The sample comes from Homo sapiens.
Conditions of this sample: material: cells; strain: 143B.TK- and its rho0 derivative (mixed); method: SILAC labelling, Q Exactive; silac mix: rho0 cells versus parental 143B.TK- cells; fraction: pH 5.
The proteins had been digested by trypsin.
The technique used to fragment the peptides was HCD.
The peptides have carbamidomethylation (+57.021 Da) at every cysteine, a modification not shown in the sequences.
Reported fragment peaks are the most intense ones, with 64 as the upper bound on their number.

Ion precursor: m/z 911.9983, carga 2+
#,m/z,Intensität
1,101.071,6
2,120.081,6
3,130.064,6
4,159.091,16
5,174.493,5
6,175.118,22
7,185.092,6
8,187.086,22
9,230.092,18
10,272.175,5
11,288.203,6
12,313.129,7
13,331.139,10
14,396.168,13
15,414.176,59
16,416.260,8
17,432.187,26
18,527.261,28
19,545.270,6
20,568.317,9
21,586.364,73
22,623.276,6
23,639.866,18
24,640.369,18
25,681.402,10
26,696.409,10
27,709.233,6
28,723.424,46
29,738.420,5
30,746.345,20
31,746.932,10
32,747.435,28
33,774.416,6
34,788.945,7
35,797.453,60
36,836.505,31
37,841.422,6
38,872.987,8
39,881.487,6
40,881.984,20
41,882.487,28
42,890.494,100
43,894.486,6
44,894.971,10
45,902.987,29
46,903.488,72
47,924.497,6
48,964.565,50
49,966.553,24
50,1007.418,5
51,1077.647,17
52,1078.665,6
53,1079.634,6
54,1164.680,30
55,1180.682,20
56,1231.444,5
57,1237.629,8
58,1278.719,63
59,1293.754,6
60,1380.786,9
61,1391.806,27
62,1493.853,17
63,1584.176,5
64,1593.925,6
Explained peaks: 101.07 is Imm-Q, 159.09 is Imm-W, 175.12 is y1, 230.09 is b1, 288.20 is y2, 313.13 is b2-H2O, 331.14 is b2, 414.18 is b3-H2O, 416.26 is y3, 432.19 is b3, 527.26 is b4-H2O, 545.27 is b4, 586.36 is y5, 639.87 is y11++, 640.37 is y11++ M+1, 696.41 is y12++, 723.42 is y6, 738.42 is y13-NH3++, 746.35 is b6, 746.93 is y13++, 788.95 is y14-NH3++, 797.45 is y14++, 836.51 is y7, 841.42 is b7-H2O, 902.99 is precursor-H2O++, 903.49 is precursor-NH3++, 964.57 is y8, 1077.65 is y9, 1164.68 is y10, 1237.63 is b10, 1278.72 is y11, 1391.81 is y12
Peptide matches:
#1 [Carbamyl]-WTTLNSLQLHGLQLR (0.99)
Mods: carbamylation on the N-terminus | Formula: C81H131N25O23 | Calculated mass: 1821.9850 Da | Backbone bonds with an ion: 13 of 14 | Organism: Homo sapiens | Residues the ladder does not order: G11-L12